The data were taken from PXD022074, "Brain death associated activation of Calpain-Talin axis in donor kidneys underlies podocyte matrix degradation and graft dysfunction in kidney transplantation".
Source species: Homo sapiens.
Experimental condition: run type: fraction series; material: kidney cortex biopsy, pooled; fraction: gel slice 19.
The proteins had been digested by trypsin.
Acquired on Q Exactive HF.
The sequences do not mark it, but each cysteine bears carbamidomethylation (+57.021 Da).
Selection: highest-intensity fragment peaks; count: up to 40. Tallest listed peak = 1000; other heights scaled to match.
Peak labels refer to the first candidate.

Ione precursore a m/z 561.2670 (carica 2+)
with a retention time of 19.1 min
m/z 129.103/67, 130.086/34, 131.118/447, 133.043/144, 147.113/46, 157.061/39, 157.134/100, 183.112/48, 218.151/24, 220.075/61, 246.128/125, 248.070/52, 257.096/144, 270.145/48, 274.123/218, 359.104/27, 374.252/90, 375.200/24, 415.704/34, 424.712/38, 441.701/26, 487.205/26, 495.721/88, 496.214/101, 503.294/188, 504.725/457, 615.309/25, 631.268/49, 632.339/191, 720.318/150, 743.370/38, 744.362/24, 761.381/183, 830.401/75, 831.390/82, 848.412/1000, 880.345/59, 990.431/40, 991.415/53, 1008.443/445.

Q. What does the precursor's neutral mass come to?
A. In daltons, 1120.519, from (m/z − 1.00728) × 2.

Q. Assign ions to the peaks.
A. y1 +K = 147.11; y2 +A = 218.15; y3 +R = 374.25; y4 +E = 503.29; y5 +E = 632.34; y6 +E = 761.38; y7 +S = 848.41; y7++ = 424.71; y8 +C = 1008.44; y8++ = 504.73; b2 +IC = 274.12; y1-H2O = 129.10; y1-NH3 = 130.09; y5-NH3 = 615.31; y6-H2O = 743.37; y7-H2O = 830.40; y7-NH3 = 831.39; y7-H2O++ = 415.70; y8-H2O = 990.43; y8-NH3 = 991.42; y8-H2O++ = 495.72; y8-NH3++ = 496.21; a2 = 246.13; internal CS-CO = 220.08; internal CS = 248.07; immonium C(cam) = 133.04

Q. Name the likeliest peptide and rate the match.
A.
  ICSEEERAK (prob. 0.99)

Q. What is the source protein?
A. MICOS complex subunit MIC19 (CHCHD3, Q9NX63), residues 111 to 119.

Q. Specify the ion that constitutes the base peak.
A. That's y7 at m/z 848.412, in other words the last 7 residues (SEEERAK), charge 1+.